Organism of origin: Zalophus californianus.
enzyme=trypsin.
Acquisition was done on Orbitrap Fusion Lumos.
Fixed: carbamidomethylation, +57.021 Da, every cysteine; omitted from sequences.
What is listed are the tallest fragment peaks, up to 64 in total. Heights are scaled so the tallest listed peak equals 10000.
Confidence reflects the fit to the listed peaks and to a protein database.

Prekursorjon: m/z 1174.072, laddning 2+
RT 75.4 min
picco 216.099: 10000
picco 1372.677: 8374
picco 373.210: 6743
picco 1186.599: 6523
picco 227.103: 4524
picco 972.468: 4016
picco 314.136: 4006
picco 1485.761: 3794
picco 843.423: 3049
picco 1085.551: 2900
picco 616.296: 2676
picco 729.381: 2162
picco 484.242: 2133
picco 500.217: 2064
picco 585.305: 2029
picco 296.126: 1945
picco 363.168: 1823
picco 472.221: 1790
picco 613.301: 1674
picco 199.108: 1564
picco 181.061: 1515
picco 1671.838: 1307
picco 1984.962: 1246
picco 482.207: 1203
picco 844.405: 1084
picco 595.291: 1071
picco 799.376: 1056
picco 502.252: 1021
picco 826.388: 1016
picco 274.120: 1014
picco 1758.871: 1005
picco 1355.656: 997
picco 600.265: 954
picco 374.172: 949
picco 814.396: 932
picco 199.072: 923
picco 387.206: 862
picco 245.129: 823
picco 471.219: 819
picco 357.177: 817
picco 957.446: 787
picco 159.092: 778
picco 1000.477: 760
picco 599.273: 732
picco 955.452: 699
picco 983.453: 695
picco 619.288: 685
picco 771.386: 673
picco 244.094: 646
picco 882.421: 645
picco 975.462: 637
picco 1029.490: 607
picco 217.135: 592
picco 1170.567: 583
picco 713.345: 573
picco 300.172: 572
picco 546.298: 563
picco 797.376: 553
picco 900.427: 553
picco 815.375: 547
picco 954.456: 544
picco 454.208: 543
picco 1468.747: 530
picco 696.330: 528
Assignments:
373.210 y3+ +PEK
502.252 y4+ +E
616.296 y5+ +N
729.381 y6+ +L
843.423 y7+ +N
972.468 y8+ +E
1085.551 y9+ +I
1186.599 y10+ +T
1372.677 y11+ +W
1485.761 y12+ +L
1671.838 y13+ +W
1758.871 y14+ +S
1984.962 y16+ +PE
216.099 b2+ +SQ
363.168 b3+ +F
975.462 b8+
484.242 y4-H2O+
599.273 y5-NH3+
954.456 y8-H2O+
1355.656 y11-NH3+
1468.747 y12-NH3+
199.072 b2-NH3+
957.446 b8-H2O+
199.108 int PE-CO
217.135 int FP-CO
227.103 int PE
244.094 int EN
245.129 int FP
274.120 int SW
296.126 int PES-H2O
300.172 int WL
314.136 int PES
357.177 int IEN
374.172 int FPE
387.206 int SWL
471.219 int ENLN
500.217 int PESW
613.301 int PESWL
799.376 int PESWLW
159.092 imm(W)
Sequence: SQFPESWLWTIENLNEPEK (0.99)
Modified residues: none | Molecular formula: C108H155N25O34 | Share of listed intensity explained: 81% | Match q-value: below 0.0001 | Measured neutral mass: 2346.129 Da